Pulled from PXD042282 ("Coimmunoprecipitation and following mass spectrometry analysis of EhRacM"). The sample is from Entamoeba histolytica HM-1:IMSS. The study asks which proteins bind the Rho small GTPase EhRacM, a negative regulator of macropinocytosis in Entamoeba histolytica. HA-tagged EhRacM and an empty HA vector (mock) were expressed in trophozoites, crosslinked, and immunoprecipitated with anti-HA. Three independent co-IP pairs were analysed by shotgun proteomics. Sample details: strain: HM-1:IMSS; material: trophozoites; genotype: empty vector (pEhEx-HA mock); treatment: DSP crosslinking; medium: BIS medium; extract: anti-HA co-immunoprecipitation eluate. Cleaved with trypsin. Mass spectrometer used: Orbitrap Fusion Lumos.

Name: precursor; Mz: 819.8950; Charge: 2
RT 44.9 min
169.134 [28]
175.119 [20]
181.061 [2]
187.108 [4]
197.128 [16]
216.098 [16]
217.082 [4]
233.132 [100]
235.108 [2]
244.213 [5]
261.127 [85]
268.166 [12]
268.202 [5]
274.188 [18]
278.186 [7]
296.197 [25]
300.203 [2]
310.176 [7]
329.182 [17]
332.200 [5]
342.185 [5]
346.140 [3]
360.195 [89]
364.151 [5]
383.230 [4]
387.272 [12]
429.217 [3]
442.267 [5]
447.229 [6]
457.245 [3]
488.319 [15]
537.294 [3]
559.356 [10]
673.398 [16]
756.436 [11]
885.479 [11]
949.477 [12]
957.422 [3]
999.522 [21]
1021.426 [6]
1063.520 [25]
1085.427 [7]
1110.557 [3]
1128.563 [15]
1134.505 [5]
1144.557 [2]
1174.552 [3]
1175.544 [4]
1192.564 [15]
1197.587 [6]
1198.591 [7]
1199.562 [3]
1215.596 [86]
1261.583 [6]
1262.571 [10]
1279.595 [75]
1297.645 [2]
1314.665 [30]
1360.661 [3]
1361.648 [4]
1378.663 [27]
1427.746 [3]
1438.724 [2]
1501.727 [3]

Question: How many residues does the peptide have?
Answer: It has 14 residues.

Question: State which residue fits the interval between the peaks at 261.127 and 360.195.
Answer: A residue mass of 99.068, that of valine (V), matches the observed gap of 99.068.

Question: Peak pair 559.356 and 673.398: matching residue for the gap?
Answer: Taking the difference yields 114.042, in agreement with asparagine (N), residue mass 114.043.

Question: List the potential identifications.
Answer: M[+15.9949]LVSENEM[+15.9949]NATIVR (near certain)

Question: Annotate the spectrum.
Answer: a2 (233.132), b3 (360.195), y11-CH4SO (1215.596), b2 (261.127), y11 (1279.595), y12-CH4SO (1314.665), y12 (1378.663), y9 (1063.520), b3-CH4SO (296.197), y9-CH4SO (999.522), y1 (175.119), y2 (274.188), b2-CH4SO (197.128), y6 (673.398), y4 (488.319), y10 (1192.564), y10-CH4SO (1128.563), y3 (387.272), y8 (949.477), y8-CH4SO (885.479), y7-CH4SO (756.436), y11-NH3 (1262.571), y5 (559.356), y11-H2O (1261.583), b4 (447.229), b3-H2O (342.185), a3 (332.200), y10-NH3 (1175.544), internal VS (187.108), y12-NH3 (1361.648), internal SE (217.082), b4-CH4SO (383.230), b4-H2O (429.217), y12-H2O (1360.661), y10-H2O (1174.552), y13-CH4SO (1427.746)

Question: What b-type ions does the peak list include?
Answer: b2, b3 and b4.